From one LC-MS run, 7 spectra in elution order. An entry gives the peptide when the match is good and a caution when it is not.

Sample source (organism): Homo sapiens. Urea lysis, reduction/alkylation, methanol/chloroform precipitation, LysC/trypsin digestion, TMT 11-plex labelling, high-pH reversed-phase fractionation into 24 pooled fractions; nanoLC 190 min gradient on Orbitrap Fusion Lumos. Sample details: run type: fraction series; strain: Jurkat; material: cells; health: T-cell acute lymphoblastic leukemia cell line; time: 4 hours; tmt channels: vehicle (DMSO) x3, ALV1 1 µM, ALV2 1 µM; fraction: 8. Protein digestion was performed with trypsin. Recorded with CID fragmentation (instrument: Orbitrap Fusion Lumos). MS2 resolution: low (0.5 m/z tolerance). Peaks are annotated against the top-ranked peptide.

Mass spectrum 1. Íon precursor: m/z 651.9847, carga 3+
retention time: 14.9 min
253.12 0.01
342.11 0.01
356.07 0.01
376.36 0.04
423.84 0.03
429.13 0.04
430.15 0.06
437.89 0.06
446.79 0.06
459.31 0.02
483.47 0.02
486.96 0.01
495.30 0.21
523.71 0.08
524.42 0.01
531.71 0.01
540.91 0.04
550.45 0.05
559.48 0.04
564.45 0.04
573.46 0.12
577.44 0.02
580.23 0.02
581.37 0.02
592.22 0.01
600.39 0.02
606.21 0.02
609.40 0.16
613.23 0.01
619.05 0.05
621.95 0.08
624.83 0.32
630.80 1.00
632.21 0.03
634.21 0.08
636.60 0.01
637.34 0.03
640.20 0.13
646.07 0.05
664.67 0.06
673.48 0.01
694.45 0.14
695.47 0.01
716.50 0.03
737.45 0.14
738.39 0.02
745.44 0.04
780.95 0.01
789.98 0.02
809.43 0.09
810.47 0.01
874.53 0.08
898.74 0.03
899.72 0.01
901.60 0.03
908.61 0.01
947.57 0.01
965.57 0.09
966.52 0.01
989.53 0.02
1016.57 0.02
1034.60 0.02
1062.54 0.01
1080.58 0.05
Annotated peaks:
m/z 376.36: y1 +K(tmt)
m/z 637.34: y3 +NM(ox)
m/z 694.45: y4 +G
m/z 809.43: y5 +D
m/z 965.57: y7 +GV
m/z 1080.58: y8 +N(deam)
m/z 540.91: y8 2+
m/z 737.45: b4
m/z 874.53: b5 +H
m/z 437.89: b5 2+
m/z 989.53: b6 +N(deam)
m/z 495.30: b6 2+
m/z 523.71: b7 2+ +G
m/z 573.46: b8 2+ +V
m/z 630.80: b9 2+ +D
m/z 716.50: b11 2+ +GN
m/z 789.98: b12 2+ +M(ox)
m/z 564.45: b8-H2O 2+
m/z 621.95: b9-H2O 2+
m/z 609.40: b3 or y9 2+
m/z 646.07: parent-H2O 3+
m/z 695.47: y4 iso1
m/z 738.39: b4 iso1
m/z 810.47: y5 iso1
m/z 966.52: y7 iso1
Proposed sequence: (tmt)-SYEQHN(deam)GVDGNM(ox)K(tmt) [99%]

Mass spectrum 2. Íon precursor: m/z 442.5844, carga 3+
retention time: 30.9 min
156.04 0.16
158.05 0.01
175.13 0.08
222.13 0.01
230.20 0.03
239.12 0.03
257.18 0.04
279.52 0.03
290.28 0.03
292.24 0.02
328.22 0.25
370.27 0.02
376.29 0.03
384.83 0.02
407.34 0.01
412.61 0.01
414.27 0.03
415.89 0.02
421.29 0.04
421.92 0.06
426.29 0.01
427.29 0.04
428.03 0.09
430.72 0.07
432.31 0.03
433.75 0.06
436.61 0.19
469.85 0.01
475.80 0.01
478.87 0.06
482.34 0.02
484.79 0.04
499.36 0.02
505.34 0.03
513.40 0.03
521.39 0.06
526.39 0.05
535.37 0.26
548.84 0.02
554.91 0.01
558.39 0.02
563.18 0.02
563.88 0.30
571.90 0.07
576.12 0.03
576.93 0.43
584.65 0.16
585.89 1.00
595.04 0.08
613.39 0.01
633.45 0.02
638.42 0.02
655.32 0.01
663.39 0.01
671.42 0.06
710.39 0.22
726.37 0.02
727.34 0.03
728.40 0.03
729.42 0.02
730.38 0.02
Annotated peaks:
m/z 156.04: y1 +H
m/z 257.18: y2 +T
m/z 370.27: y3 +L
m/z 671.42: y6 +LST
m/z 328.22: b4 2+
m/z 428.03: b6 2+ +LS
m/z 478.87: b7 2+ +T
m/z 535.37: b8 2+ +L
m/z 585.89: b9 2+ +T
m/z 239.12: y2-H2O
m/z 576.93: b9-H2O 2+
m/z 436.61: parent-H2O 3+
Proposed sequence: (tmt)-GRPDLSTLTH [99%]

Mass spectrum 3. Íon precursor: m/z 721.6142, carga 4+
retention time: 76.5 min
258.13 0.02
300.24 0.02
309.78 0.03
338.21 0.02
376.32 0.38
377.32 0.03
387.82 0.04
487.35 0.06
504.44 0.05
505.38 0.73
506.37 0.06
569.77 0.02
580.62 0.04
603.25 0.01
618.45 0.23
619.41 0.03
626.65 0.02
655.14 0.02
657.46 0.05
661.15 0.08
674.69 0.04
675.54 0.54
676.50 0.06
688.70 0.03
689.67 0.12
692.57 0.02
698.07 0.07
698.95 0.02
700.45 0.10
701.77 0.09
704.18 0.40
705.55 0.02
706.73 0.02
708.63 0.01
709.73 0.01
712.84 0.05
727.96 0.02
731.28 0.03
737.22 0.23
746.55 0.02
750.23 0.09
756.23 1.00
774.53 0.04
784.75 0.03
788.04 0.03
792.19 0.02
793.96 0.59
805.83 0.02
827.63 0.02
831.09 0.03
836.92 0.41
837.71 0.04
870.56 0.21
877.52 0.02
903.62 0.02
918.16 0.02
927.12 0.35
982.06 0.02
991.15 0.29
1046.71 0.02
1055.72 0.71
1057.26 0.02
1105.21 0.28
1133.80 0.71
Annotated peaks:
m/z 376.32: y1 +K(tmt)
m/z 505.38: y2 +E
m/z 618.45: y3 +L
m/z 309.78: y3 2+
m/z 675.54: y4 +G
m/z 338.21: y4 2+
m/z 774.53: y5 +V
m/z 387.82: y5 2+
m/z 805.83: b15 2+
m/z 870.56: b16 2+ +E
m/z 927.12: b17 2+ +L
m/z 991.15: b18 2+ +Q
m/z 1055.72: b19 2+ +E
m/z 704.18: b19 3+
m/z 1105.21: b20 2+ +V
m/z 737.22: b20 3+
m/z 1133.80: b21 2+ +G
m/z 756.23: b21 3+
m/z 793.96: b22 3+ +L
m/z 836.92: b23 3+ +E
m/z 487.35: y2-H2O
m/z 657.46: y4-H2O
m/z 700.45: y17-H2O 3+
m/z 750.23: b7-NH3 or b21-H2O 3+
m/z 377.32: y1 iso1
m/z 506.37: y2 iso1
m/z 619.41: y3 iso1
m/z 676.50: y4 iso1
Proposed sequence: NLEEGHSSTVAAHYNELQEVGLEK(tmt) [90%]

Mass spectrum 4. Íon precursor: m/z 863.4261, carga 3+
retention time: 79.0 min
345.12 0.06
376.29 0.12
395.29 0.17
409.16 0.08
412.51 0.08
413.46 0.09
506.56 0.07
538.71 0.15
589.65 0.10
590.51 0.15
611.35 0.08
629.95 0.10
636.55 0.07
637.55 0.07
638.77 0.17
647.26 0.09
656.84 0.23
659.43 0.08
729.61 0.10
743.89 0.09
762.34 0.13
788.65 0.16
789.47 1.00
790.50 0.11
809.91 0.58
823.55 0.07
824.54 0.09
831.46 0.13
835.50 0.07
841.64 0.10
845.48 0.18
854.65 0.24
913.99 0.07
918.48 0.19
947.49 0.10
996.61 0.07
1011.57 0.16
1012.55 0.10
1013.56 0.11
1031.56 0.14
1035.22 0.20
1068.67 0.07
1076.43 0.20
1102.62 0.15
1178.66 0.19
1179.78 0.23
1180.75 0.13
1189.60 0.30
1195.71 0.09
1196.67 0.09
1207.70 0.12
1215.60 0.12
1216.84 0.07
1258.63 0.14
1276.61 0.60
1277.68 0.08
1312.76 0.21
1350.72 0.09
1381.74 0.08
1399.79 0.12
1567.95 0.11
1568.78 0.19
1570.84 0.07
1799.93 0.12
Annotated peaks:
m/z 409.16: y3 +PHR
m/z 789.47: y7
m/z 395.29: y7 2+
m/z 918.48: y8 +E
m/z 1031.56: y9 +L
m/z 1102.62: y10 +A
m/z 1215.60: y11 +I
m/z 1312.76: y12 +P
m/z 656.84: y12 2+
m/z 1399.79: y13 +S
m/z 913.99: y17 2+
m/z 647.26: b3 +(tmt)-C(cam)QE
m/z 762.34: b4 +N(deam)
m/z 947.49: b6 +GQ
m/z 1076.43: b7 +E
m/z 1189.60: b8 +L
m/z 1276.61: b9 +S
m/z 743.89: b11 2+ +PI
m/z 1799.93: b14 +ALE
m/z 1207.70: b20 2+
m/z 1013.56: y9-H2O
m/z 1381.74: y13-H2O
m/z 1258.63: b9-H2O
m/z 790.50: y7 iso1
m/z 1277.68: b9 iso1
Proposed sequence: (tmt)-C(cam)QEN(deam)GQELSPIALEPGPEPHR [98%]

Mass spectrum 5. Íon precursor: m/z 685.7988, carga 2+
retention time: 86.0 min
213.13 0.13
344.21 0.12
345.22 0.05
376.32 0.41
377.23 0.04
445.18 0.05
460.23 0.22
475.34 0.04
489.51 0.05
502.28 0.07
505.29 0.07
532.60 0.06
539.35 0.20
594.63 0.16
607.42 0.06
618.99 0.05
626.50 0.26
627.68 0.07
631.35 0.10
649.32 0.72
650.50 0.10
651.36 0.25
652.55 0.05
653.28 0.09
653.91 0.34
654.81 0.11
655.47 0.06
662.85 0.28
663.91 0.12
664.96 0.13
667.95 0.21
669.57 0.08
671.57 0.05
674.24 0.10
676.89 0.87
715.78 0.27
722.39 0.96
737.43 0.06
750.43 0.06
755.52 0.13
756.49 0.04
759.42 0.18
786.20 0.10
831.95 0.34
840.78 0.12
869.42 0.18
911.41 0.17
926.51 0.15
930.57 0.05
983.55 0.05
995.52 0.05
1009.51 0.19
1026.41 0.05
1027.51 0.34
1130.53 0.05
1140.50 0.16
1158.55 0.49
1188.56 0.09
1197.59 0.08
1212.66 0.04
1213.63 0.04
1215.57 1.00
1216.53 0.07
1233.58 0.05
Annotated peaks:
m/z 213.13: y2 +GH
m/z 344.21: y3 +M
m/z 445.18: y4 +T
m/z 502.28: y5 +G
m/z 649.32: y6 +F
m/z 911.41: y8 +FD
m/z 1026.41: y9 +D
m/z 345.22: b1 +(tmt)-D
m/z 460.23: b2 +D
m/z 607.42: b3 +F
m/z 722.39: b4 +D
m/z 869.42: b5 +F
m/z 926.51: b6 +G
m/z 1027.51: b7 +T
m/z 1158.55: b8 +M
m/z 1215.57: b9 +G
m/z 631.35: y6-H2O
m/z 1009.51: b7-H2O
m/z 1140.50: b8-H2O
m/z 1197.59: b9-H2O
m/z 1130.53: a8
m/z 676.89: parent-H2O 2+
m/z 650.50: y6 iso1
m/z 1216.53: b9 iso1
Proposed sequence: (tmt)-DDFDFGTMGH [99%]

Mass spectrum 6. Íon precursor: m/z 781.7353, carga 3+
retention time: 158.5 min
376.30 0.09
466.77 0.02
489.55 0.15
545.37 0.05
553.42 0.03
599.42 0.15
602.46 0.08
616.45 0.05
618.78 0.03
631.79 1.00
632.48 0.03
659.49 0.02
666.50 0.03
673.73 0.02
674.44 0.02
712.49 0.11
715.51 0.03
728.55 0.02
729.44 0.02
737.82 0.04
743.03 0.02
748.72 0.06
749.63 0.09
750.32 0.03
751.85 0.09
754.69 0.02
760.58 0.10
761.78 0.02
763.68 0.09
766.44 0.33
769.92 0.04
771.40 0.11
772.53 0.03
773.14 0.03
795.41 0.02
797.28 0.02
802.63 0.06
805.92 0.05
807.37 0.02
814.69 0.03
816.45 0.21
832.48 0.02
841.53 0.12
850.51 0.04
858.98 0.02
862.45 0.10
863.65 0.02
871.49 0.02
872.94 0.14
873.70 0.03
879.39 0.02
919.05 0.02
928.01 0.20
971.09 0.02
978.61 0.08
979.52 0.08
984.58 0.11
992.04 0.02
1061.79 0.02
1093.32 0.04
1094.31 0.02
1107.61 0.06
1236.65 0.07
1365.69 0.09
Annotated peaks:
m/z 599.42: y5
m/z 712.49: y6 +L
m/z 841.53: y7 +E
m/z 978.61: y8 +H
m/z 545.37: b3 +(tmt)-MAL
m/z 616.45: b4 +A
m/z 850.51: b6 +FS
m/z 1365.69: b10
m/z 751.85: b11 2+ +H
m/z 816.45: b12 2+ +E
m/z 872.94: b13 2+ +L
m/z 971.09: b15 2+ +PV
m/z 832.48: b6-H2O
Proposed sequence: (tmt)-MALAFSEQEEHELPVLS(fo)R [85%]

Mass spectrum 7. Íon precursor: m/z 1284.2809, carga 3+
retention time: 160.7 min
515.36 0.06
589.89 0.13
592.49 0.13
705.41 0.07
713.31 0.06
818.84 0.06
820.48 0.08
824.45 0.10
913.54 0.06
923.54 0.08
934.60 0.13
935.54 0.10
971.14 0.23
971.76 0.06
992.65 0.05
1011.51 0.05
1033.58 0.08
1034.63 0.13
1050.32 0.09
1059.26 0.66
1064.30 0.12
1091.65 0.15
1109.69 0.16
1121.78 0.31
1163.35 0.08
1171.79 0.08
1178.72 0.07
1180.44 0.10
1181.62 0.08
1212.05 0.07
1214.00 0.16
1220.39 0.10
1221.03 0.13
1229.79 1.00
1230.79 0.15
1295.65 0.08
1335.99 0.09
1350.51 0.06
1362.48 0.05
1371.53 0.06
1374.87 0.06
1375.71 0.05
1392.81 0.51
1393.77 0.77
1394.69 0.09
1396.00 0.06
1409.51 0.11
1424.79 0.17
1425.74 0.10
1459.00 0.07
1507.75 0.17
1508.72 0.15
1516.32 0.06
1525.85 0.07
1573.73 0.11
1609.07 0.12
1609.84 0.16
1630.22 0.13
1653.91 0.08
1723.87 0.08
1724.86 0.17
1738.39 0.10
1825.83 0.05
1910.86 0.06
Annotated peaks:
m/z 592.49: y3 +SEK(tmt)
m/z 705.41: y4 +I
m/z 820.48: y5 +D
m/z 935.54: y6 +N(deam)
m/z 1034.63: y7 +V
m/z 1393.77: y10 +PDF
m/z 1609.84: y12 +TD
m/z 1724.86: y13 +D
m/z 1910.86: y14 +W
m/z 1214.00: y19 2+
m/z 1371.53: y22 2+ +SVE
m/z 515.36: b3 +(tmt)-SVV
m/z 824.45: b6 +GHD
m/z 923.54: b7 +V
m/z 1109.69: b9 +SV
m/z 1295.65: b11 +SV
m/z 1424.79: b12 +E
m/z 1525.85: b13 +T
m/z 1653.91: b14 +Q
m/z 1825.83: b16 +GD
m/z 913.54: b16 2+
m/z 971.14: b17 2+ +D
m/z 1064.30: b18 2+ +W
m/z 1121.78: b19 2+ +D
m/z 1229.79: b21 2+ +TD
m/z 1335.99: b23 2+ +PD
m/z 1409.51: b24 2+ +F
m/z 1459.00: b25 2+ +V
m/z 1516.32: b26 2+ +N(deam)
m/z 1573.73: b27 2+ +D
m/z 1630.22: b28 2+ +I
m/z 1738.39: b30 2+ +SE
m/z 992.65: b8-H2O
m/z 1091.65: b9-H2O
m/z 1178.72: b10-H2O
m/z 1163.35: b20-H2O 2+ or y18 2+
m/z 1394.69: y10 iso1
m/z 1425.74: b12 iso1
Proposed sequence: (tmt)-SVVGHDVSVSVETQGDDWDTDPDFVN(deam)DISEK(tmt) [75%]